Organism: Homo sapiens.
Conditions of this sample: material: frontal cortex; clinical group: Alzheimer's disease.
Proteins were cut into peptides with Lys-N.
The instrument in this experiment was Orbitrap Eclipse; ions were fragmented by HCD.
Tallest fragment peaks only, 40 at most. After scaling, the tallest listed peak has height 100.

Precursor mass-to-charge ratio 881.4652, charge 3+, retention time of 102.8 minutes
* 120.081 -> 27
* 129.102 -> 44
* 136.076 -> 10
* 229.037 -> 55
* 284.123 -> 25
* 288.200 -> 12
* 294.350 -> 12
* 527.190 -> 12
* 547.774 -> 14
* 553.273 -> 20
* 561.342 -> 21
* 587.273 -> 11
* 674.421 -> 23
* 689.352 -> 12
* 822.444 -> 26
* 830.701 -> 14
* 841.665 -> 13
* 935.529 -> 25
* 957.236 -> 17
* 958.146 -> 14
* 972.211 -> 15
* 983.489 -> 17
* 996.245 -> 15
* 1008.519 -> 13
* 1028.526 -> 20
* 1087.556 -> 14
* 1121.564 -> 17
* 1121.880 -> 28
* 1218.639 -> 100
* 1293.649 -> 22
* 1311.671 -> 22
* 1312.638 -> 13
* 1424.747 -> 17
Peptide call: KGVYIIGSSGFDSIPADLGVIYTRN (probable)
PTMs: none
Chemical formula: C120H188N30O37
Theoretical neutral mass: 2641.3752 Da
Precursor mass error: -0.5 ppm
Explained intensity: 47%
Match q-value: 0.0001
From protein: Saccharopine dehydrogenase-like oxidoreductase (SCCPDH, Q8NBX0)
Protein's organism: Homo sapiens
Precursor neutral mass: 2641.374 Da
Stretches of unproven order: K1-I5, G7-S13, P15-D17, G19-I21, Y22-N25
Ion assignments:
120.081  F immonium
136.076  Y immonium
284.123  int. PAD
553.273  y4
561.342  b5
674.421  b6
822.444  y7
935.529  y8
1218.639  y11
1293.649  b13-H2O
1311.671  b13
1424.747  b14